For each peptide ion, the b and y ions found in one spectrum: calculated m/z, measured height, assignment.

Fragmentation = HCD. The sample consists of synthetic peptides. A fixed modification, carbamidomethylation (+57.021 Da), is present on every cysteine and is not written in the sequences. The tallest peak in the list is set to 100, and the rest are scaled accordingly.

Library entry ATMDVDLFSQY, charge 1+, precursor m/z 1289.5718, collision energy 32
173.092	28	b2+
419.159	100	b4+
518.228	38	b5+
633.255	77	b6+
746.339	37	b7+

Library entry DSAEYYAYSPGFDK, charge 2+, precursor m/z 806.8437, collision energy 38
147.113	7	y1+
203.066	15	b2+
262.140	22	y2+
274.103	15	b3+
403.146	16	b4+
409.208	15	y3+
466.230	16	y4+
524.243	1	y9++
563.282	100	y5+
566.209	2	b5+
650.314	30	y6+
729.273	1	b6+
800.310	1	b7+
813.378	9	y7+
884.415	10	y8+
1047.478	8	y9+
1210.542	2	y10+
1339.584	1	y11+

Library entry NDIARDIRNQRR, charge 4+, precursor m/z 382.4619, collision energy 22
175.119	2	y1+
230.077	1	b2+
281.507	100	y6+++
287.164	1	y4++
319.849	1	y7+++
343.161	1	b3+
343.167	1	b6++
371.883	1	y8+++
395.562	3	y9+++
421.757	4	y6++
433.257	8	y10+++
451.576	1	b11+++
471.599	14	y11+++
570.299	1	b5+
685.326	22	b6+

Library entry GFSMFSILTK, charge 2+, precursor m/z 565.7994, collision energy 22
147.113	5	y1+
205.097	37	b2+
248.160	9	y2+
292.129	25	b3+
354.718	1	y6++
361.245	7	y3+
420.238	3	y7++
423.170	5	b4+
463.754	17	y8++
474.329	5	y4+
537.289	3	y9++
561.361	25	y5+
570.238	4	b5+
657.270	1	b6+
708.429	64	y6+
770.354	1	b7+
839.470	27	y7+
883.438	2	b8+
926.502	100	y8+
984.486	2	b9+

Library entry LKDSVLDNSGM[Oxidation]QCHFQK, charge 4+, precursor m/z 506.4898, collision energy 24
147.113	5	y1+
187.104	1	y4+++
242.186	6	b2+
272.160	4	b5++
275.171	3	y2+
328.703	9	b6++
351.153	1	y8+++
357.213	3	b3+
380.164	4	y9+++
386.216	24	b7++
418.178	6	y10+++
422.240	5	y3+
424.198	1	y6++
443.237	4	b8++
444.245	4	b4+
456.520	4	y11+++
486.753	6	b9++
494.215	22	y12+++
497.715	16	y7++
526.226	49	y8++
527.238	7	y13+++
543.314	67	b5+
559.299	2	y4+
569.742	59	y9++
626.282	2	b16+++
626.763	68	y10++
637.289	8	y16+++
656.398	11	b6+
684.277	100	y11++
719.329	3	y5+
740.819	19	y12++
771.425	10	b7+
790.353	1	y13++
847.388	2	y6+
885.468	2	b8+
994.423	1	y7+
1051.445	1	y8+

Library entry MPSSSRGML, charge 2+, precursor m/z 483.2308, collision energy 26
132.102	7	y1+
229.101	8	b2+
316.133	3	b3+
417.711	100	y8++
650.329	13	y6+
737.361	52	y7+
834.414	68	y8+

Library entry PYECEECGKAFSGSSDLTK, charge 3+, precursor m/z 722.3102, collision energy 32
147.113	50	y1+
248.160	77	y2+
261.123	92	b2+
361.245	47	y3+
390.166	52	b3+
476.271	15	y4+
550.197	21	b4+
563.304	17	y5+
570.798	6	y11++
577.218	2	b9++
599.309	4	y12++
612.737	21	b10++
650.336	14	y6+
679.239	16	b5+
679.324	14	y13++
686.271	5	b11++
707.357	58	y7+
729.787	2	b12++
743.846	14	y14++
794.389	100	y8+
801.814	2	b14++
808.282	16	b6+
845.330	2	b15++
888.382	52	y16++
902.843	19	b16++
941.457	82	y9+
952.904	64	y17++
959.385	1	b17++
968.312	12	b7+
1012.495	97	y10+
1025.334	10	b8+
1034.435	58	y18++
1140.589	9	y11+
1153.429	8	b9+
1197.611	20	y12+
1224.466	6	b10+
1357.642	14	y13+
1371.534	3	b11+
1486.684	6	y14+
1615.727	3	y15+
1775.757	1	y16+

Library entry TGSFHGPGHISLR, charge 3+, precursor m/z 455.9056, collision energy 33
159.076	40	b2+
175.119	35	y1+
246.108	15	b3+
288.203	8	y2+
313.193	30	y5++
341.703	4	y6++
375.235	95	y3+
390.230	16	y7++
393.177	2	b4+
418.741	85	y8++
439.699	15	b9++
487.270	94	y9++
488.319	100	y4+
530.236	7	b5+
560.804	13	y10++
587.257	5	b6+
604.320	23	y11++
625.378	15	y5+
632.831	45	y12++
682.399	21	y6+
741.331	14	b8+
779.452	59	y7+
836.474	94	y8+
878.390	7	b9+
973.533	10	y9+

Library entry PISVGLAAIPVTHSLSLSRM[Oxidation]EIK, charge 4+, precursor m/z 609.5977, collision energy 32
147.113	7	y1+
211.144	17	b2+
260.197	11	y2+
298.176	15	b3+
397.245	4	b4+
439.571	1	y11+++
454.266	6	b5+
473.254	3	y12+++
490.266	1	y8++
506.277	1	y13+++
536.275	1	y4+
538.628	56	y14+++
546.808	1	y9++
567.350	13	b6+
576.322	4	y15+++
590.324	3	y10++
623.680	1	y17+++
638.387	19	b7+
658.853	6	y11++
661.375	1	y18+++
709.424	26	b8+
742.416	1	y21+++
758.911	7	y13++
779.408	2	y6+
807.438	100	y14++
822.508	2	b9+
863.980	6	y15++
892.492	1	y7+
899.498	7	y16++
935.017	7	y17++
979.524	2	y8+
991.559	1	y18++
1020.070	4	y19++
1092.608	1	y9+
1179.640	2	y10+
1316.699	1	y11+
1613.868	1	y14+

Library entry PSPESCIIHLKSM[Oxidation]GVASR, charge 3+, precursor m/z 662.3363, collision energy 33
175.119	9	y1+
185.092	52	b2+
262.151	1	y2+
333.188	4	y3+
411.187	1	b4+
426.224	6	y8++
482.766	6	y9++
489.278	11	y5+
498.219	1	b5+
511.242	5	b9++
551.295	17	y10++
607.837	11	y11++
636.313	5	y6+
658.250	1	b6+
664.379	4	y12++
723.345	24	y7+
744.395	13	y13++
787.911	53	y14++
851.440	23	y8+
852.432	36	y15++
884.418	4	b8+
900.958	100	y16++
944.474	27	y17++
964.524	15	y9+
1101.583	17	y10+
1214.667	6	y11+

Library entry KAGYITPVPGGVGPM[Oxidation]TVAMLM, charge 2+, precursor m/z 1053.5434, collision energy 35
150.058	5	y1+
200.139	5	b2+
257.161	5	b3+
263.142	24	y2+
420.224	13	b4+
533.308	40	b5+
599.335	4	b13++
634.356	55	b6+
647.861	7	b14++
721.379	11	b15++
731.409	11	b7+
771.903	15	b16++
821.437	11	b17++
830.477	100	b8+
856.956	14	b18++
909.424	8	y8+
922.476	4	b19++
984.551	5	b10+
1041.573	8	b11+
1140.641	40	b12+
1197.663	21	b13+
1276.610	8	y13+

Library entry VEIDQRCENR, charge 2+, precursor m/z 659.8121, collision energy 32
175.119	11	y1+
229.118	17	b2+
289.162	24	y2+
367.672	2	y5++
431.701	100	y6++
489.215	4	y7++
515.735	2	b8++
545.757	25	y8++
578.235	4	y4+
610.278	3	y9++
1030.462	16	b8+
1144.505	5	b9+

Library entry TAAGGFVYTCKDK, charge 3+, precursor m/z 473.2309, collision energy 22
147.113	3	y1+
173.092	26	b2+
244.129	3	b3+
262.140	1	y2+
390.235	1	y3+
407.692	1	y6++
457.226	2	y7++
505.241	1	b6+
530.760	1	y8++
550.265	2	y4+
559.271	6	y9++
587.782	19	y10++
604.309	2	b7+
623.300	100	y11++
651.313	3	y5+
658.819	15	y12++
814.376	4	y6+
913.445	2	y7+